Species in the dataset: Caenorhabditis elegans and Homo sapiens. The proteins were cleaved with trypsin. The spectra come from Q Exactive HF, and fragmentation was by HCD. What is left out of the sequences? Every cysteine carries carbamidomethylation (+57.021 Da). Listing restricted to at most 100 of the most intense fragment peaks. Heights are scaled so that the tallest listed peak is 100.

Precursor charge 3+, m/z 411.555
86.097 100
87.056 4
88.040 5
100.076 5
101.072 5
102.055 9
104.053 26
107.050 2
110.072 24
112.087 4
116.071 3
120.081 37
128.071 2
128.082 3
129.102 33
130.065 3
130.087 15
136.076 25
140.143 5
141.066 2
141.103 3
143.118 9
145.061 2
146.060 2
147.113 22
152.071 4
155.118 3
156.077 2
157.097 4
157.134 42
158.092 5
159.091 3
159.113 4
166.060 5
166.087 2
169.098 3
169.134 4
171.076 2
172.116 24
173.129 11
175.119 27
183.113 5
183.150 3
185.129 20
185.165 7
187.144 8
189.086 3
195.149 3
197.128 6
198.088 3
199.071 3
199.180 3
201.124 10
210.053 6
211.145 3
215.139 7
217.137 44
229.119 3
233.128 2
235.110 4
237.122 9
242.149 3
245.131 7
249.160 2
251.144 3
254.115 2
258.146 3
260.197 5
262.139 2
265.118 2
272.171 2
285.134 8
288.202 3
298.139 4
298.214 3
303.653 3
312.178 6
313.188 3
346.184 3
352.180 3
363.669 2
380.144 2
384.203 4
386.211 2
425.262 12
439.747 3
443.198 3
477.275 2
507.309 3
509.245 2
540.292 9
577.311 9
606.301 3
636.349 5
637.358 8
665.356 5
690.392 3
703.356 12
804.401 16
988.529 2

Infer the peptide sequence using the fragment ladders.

From precursor m/z 411.555 and charge 3+, the neutral mass comes to 1231.643 Da.

y fragments, read from the C-terminus, starting with one water and one proton (19.018):
y1 175.119: +156.101 = R
y2 312.178: +137.059 = H
y3 425.262: +113.084 = L/I
y4 540.292: +115.030 = D
y5 703.356: +163.064 = Y
y6 804.401: +101.045 = T
y8 988.529: +184.128 = possibly A + L/I
The whole peptide (MH+) lies 244.12 above the last y ion, matching possibly F + P, or L/I + M

From these steps alone: [gap 244.12][gap 184.128]TYDLHR. Each L may be isoleucine.

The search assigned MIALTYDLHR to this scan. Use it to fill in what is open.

244.12 = MI (calculated 244.125)
184.128 = AL (calculated 184.121)
Whole peptide: calculated 1231.638 Da, measured 1231.643.

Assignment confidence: 0.99
Identified fragments: [(86.097, "immonium L/I"), (88.040, "immonium D"), (104.053, "immonium M"), (110.072, "immonium H"), (112.087, "immonium R-NH3"), (136.076, "immonium Y"), (158.092, "y1-NH3"), (175.119, "y1"), (217.137, "a2"), (245.131, "b2"), (298.214, "internal-IAL"), (312.178, "y2"), (352.180, "y5²⁺"), (380.144, "internal-TYD"), (425.262, "y3"), (540.292, "y4"), (703.356, "y5"), (804.401, "y6"), (988.529, "y8")]